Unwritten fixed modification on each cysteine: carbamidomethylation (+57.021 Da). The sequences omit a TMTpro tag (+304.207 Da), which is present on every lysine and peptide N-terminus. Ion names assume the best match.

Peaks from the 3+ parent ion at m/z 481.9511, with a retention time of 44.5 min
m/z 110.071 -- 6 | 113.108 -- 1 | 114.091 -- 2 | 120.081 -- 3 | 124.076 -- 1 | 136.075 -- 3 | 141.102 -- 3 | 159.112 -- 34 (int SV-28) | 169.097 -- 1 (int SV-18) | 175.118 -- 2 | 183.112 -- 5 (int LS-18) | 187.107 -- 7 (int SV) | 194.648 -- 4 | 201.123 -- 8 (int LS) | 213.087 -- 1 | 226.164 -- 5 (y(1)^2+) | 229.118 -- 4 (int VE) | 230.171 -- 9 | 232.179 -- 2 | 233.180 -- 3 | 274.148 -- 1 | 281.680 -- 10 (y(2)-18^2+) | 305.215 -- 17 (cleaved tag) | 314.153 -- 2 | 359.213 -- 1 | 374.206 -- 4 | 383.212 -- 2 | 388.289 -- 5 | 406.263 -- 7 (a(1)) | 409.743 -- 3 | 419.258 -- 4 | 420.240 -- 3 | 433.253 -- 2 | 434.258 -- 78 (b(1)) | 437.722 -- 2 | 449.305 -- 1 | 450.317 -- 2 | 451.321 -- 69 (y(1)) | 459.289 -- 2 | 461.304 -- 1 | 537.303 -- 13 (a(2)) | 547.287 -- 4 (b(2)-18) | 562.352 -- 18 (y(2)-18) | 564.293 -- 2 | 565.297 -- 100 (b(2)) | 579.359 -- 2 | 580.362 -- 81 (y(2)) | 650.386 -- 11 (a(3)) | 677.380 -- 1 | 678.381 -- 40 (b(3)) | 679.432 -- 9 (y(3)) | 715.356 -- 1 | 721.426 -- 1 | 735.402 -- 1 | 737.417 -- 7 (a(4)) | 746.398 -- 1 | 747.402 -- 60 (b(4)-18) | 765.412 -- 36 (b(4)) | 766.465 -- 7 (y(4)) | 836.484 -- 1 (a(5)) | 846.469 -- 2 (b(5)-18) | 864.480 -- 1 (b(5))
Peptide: EMLSVEK, high
Calculated mass: 1442.8300 Da
Precursor mass error: +1.0 ppm
Share of listed intensity explained: 88%
Backbone bonds with an ion: 6 of 6
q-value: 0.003
Order taken from the database: none

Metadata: The sample analysed here came from Homo sapiens. Experimental condition: material: cells. Protein digestion was performed with trypsin. Fragmentation type: HCD.